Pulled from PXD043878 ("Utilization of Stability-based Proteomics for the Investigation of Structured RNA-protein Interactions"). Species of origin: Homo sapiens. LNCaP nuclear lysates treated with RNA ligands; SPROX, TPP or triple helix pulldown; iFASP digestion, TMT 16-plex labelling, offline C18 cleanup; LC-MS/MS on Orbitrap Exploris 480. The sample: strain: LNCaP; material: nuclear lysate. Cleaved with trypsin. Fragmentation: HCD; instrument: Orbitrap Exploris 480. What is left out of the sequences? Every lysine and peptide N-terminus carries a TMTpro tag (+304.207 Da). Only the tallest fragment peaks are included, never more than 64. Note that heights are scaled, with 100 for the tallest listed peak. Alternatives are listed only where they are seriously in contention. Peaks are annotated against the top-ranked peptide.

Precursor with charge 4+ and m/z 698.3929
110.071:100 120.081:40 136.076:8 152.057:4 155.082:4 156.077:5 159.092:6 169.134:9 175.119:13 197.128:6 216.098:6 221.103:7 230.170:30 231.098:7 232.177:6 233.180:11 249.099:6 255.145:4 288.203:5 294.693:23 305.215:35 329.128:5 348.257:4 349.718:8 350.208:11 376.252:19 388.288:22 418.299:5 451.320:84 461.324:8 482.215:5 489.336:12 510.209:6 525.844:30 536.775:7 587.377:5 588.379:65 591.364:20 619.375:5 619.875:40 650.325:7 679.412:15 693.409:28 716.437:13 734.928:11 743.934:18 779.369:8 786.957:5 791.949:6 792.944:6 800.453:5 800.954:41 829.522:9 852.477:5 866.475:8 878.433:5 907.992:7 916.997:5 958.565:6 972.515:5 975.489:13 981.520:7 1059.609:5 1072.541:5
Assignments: 451.32 is y1, 588.38 is y2, 294.69 is y2²⁺, 716.44 is y3, 829.52 is y4, 958.57 is y5, 1059.61 is y6, 376.25 is b1, 489.34 is b2, 461.32 is b3²⁺, 525.84 is b4²⁺, 591.36 is b5²⁺, 619.88 is b6²⁺, 693.41 is b7²⁺, 743.93 is b8²⁺, 800.95 is b9²⁺, 866.48 is b10²⁺, 917.00 is b11²⁺, 981.52 is b12²⁺, 350.21 is y3-NH3²⁺, 734.93 is b8-H2O²⁺, 791.95 is b9-H2O²⁺, 907.99 is b11-H2O²⁺, 972.52 is b12-H2O²⁺, 348.26 is a1, 216.10 is internal-TN, 231.10 is internal-TE, 110.07 is imm H, 120.08 is imm F, 305.22 is cleaved tag
Candidate: AIKEMGFTNMTEIQHK - 99%
Modifications: only the fixed ones; Chemical formula: C105[13C]21H207N25[15N]6O34S2; Calculated monoisotopic mass: 2789.5390 Da; Mass error: +1.3 ppm; Cleavages seen: 15 of 15; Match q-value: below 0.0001; Protein's organism: Homo sapiens; Precursor neutral mass: 2789.542 Da; Order not fixed by the main ion series: none